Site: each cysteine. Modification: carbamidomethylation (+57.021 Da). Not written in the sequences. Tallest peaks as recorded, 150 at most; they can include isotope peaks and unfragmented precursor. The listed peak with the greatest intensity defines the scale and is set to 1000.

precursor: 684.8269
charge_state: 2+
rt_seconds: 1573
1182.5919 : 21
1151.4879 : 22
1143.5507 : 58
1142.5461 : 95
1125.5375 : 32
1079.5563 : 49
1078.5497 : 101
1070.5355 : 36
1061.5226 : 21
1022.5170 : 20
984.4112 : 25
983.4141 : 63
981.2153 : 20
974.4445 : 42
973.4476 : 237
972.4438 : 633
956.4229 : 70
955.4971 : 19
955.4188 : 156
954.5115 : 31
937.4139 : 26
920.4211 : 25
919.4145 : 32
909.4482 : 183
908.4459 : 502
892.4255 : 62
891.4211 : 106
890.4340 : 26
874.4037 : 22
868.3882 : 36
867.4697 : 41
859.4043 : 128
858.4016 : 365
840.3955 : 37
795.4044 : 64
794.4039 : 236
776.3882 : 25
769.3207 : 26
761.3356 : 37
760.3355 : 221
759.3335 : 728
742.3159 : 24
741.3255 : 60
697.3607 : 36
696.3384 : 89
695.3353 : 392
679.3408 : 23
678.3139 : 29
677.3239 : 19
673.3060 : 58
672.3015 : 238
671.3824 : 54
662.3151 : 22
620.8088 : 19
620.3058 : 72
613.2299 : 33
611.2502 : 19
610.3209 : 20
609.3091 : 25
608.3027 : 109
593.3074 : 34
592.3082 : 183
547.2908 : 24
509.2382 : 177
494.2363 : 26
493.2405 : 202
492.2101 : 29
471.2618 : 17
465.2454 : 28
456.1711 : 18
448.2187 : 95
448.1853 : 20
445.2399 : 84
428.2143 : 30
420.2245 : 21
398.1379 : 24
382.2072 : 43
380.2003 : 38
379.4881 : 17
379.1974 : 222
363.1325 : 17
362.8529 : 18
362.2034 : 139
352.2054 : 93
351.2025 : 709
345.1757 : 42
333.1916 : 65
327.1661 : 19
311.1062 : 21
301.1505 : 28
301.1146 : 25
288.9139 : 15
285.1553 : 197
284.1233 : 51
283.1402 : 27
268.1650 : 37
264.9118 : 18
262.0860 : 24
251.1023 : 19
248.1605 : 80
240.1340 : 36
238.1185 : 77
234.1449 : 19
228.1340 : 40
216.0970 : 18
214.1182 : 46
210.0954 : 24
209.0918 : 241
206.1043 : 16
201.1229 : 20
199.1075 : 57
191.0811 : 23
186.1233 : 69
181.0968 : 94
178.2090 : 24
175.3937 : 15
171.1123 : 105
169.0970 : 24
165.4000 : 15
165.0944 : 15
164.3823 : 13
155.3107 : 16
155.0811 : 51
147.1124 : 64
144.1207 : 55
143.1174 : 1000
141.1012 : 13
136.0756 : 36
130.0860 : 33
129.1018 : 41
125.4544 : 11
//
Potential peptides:
  EPGINVSYM(+15.99)NTK (near certain, 99%)
Modified residues: oxidation on M9
Molecular formula: C58H93N15O21S
Theoretical neutral mass: 1367.6391 Da
Mass error: +0.1 ppm
Intensity explained: 76%
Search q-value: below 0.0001
Organism: Flavobacterium johnsoniae
Stretches of unproven order: none
What each peak is: 147.1124 y1 | 248.1605 y2 | 362.2034 y3 | 509.2382 y4 | 672.3015 y5 | 759.3335 y6 | 858.4016 y7 | 972.4438 y8 | 1142.5461 y10 | 620.3058 y11++ | 284.1233 b3 | 610.3209 b6 | 129.1018 y1-H2O | 130.0860 y1-NH3 | 345.1757 y3-NH3 | 445.2399 y4-CH4SO | 492.2101 y4-NH3 | 608.3027 y5-CH4SO | 695.3353 y6-CH4SO | 741.3255 y6-H2O | 794.4039 y7-CH4SO | 840.3955 y7-H2O | 908.4459 y8-CH4SO | 955.4188 y8-NH3 | 1078.5497 y10-CH4SO | 209.0918 b2-H2O | 379.1974 b4-H2O | 493.2405 b5-H2O | 592.3082 b6-H2O | 679.3408 b7-H2O | 199.1075 a2 | 143.1174 int(GI-CO) | 155.0811 int(PG) | 171.1123 int(GI) | 186.1233 int(NV-CO) | 214.1182 int(NV) | 216.0970 int(NT) | 228.1340 int(IN) | 251.1023 int(SY) | 262.0860 int(M(+15.99)N) | 268.1650 int(PGI) | 283.1402 int(NVS-H2O) | 285.1553 int(GIN) | 301.1505 int(NVS) | 311.1062 int(YM(+15.99)) | 363.1325 int(M(+15.99)NT) | 382.2072 int(PGIN) | 398.1379 int(SYM(+15.99)) | 136.0756 Y immonium | 144.1207 int(GI-CO) isotope | 210.0954 b2-H2O isotope | 380.2003 b4-H2O isotope | 593.3074 b6-H2O isotope | 609.3091 y5-CH4SO isotope | 620.8088 y11++ isotope | 673.3060 y5 isotope | 696.3384 y6-CH4SO isotope | 760.3355 y6 isotope | 761.3356 y6 2nd isotope | 795.4044 y7-CH4SO isotope | 859.4043 y7 isotope | 909.4482 y8-CH4SO isotope | 956.4229 y8-NH3 isotope | 973.4476 y8 isotope | 974.4445 y8 2nd isotope | 1079.5563 y10-CH4SO isotope | 1143.5507 y10 isotope

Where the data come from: The sample was prepared from Flavobacterium johnsoniae UW101. enzyme=trypsin. MS/MS acquired on Orbitrap Fusion Lumos.